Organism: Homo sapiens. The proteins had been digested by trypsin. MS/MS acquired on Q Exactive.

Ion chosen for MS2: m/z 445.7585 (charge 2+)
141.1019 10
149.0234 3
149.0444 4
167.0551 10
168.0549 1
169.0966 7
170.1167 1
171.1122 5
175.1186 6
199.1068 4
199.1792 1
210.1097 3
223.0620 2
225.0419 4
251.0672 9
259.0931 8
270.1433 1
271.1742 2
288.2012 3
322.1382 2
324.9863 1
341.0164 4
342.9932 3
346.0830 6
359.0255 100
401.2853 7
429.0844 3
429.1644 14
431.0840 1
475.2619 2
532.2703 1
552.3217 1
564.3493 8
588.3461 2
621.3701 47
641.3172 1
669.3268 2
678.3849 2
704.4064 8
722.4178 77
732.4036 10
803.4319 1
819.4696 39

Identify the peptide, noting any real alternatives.
APTGYIIR
Match probability: 0.99

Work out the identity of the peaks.
141.1019: a2; 169.0966: b2; 171.1122: internal-PT-28; 175.1186: y1; 199.1068: internal-PT; 270.1433: b3; 271.1742: y2-17; 288.2012: y2; 322.1382: internal-TGY; 401.2853: y3; 564.3493: y4; 621.3701: y5; 704.4064: y6-18; 722.4178: y6; 819.4696: y7

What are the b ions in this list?
b2 and b3.

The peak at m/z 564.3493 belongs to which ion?
Ion: y4. m/z: 564.3493. Corresponds to the last 4 residues (YIIR), charge 1+.